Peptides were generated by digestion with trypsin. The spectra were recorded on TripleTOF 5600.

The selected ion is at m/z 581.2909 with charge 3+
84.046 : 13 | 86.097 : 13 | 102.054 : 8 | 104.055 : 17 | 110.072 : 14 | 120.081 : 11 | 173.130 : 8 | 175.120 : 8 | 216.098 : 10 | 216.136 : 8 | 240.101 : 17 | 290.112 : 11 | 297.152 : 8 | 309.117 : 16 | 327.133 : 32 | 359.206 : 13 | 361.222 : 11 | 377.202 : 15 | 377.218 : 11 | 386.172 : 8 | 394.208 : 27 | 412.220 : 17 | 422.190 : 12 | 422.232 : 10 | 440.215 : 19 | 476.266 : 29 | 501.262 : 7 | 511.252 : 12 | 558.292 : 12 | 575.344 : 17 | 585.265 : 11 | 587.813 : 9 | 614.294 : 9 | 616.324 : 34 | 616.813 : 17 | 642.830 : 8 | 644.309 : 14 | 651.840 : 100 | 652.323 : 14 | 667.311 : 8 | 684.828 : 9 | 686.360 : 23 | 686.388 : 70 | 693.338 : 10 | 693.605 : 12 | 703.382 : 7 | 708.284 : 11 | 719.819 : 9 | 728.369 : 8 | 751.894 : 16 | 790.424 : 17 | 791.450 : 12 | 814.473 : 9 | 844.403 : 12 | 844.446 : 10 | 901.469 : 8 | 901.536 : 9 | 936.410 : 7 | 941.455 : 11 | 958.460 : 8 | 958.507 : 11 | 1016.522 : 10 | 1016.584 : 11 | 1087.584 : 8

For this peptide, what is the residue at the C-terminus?
R (arginine).

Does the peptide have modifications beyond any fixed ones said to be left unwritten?
Yes. The peptide carries the following: cyclisation to pyroglutamate on the N-terminus.

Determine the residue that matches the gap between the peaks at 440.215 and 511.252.
Peak-to-peak difference 71.037; matches alanine (A), residue mass 71.037.

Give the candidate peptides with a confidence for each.
1) (pyro)-QQSIAGSADSKPIDVSR	0.99

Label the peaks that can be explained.
a1+ at 84.05; imm L/I at 86.10; y1+ at 175.12; int QS at 216.10; int SK at 216.14; b2+ at 240.10; b3-H2O+ at 309.12; b3+ at 327.13; y3+ at 361.22; a4+ at 412.22; b4+ at 440.22; b5+ at 511.25; y11++ at 587.81; y12++ at 616.32; y13-H2O++ at 642.83; y13++ at 651.84; y6+ at 686.39; y15++ at 751.89; y7+ at 814.47; y9+ at 1016.52; y10+ at 1087.58

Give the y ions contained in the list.
y1, y3, y6, y7, y9, y10, y11, y12, y13 and y15.